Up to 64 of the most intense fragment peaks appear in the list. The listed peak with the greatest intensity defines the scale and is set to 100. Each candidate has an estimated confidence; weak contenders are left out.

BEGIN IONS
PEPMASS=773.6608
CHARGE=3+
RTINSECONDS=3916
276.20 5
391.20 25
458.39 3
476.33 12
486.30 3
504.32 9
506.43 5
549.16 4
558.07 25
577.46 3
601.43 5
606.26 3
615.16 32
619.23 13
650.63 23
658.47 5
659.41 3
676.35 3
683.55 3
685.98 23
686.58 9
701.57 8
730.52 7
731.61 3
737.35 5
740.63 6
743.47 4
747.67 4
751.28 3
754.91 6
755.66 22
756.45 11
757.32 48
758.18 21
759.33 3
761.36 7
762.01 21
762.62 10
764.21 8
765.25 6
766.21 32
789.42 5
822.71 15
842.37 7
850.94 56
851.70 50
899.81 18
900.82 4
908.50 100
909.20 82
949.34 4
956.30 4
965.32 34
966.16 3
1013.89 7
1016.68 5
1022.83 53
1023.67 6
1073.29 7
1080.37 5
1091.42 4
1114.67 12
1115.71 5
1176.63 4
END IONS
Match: C[+57.0215]DDIDGLC[+57.0215]AANPNYYAGHHR [0.99]
Precursor error: +0.5 ppm; Explained intensity: 56%; Bonds covered: 14 of 19; From protein: Protein ZPS1 (ZPS1, Q12512); Position in protein: 123-142; Taxon: Saccharomyces cerevisiae; Measured neutral mass: 2317.961 Da; Residues the ladder does not order: P12-Y14, G17-R20
Ion assignments:
- y4, 506.43
- y5, 577.46
- y6, 740.63
- y9, 1114.67
- y9^2, 558.07
- y10^2, 615.16
- y11^2, 650.63
- y12^2, 685.98
- y13^2, 766.21
- y14^2, 822.71
- y15^2, 850.94
- y16^2, 908.50
- y17^2, 965.32
- y18^2, 1022.83
- y19^2, 1080.37
- b2, 276.20
- b3, 391.20
- b4, 504.32
- b5, 619.23
- b6, 676.35
- b7, 789.42
- b8, 949.34
- b10, 1091.42
- b4-H2O, 486.30
- a4, 476.33
- y16-H2O^2 or y16-NH3^2, 899.81
- y9+i, 1115.71

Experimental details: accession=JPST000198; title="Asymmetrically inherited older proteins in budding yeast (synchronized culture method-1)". This sample is of Saccharomyces cerevisiae origin. The sample: material: mother cells; treatment: alpha-factor synchronization; time: one cell cycle after G1 release; fraction: fraction 8. Protease: trypsin. Mass spectrometer used: LTQ Orbitrap. Low-resolution MS/MS; allow 0.5 m/z on fragment masses.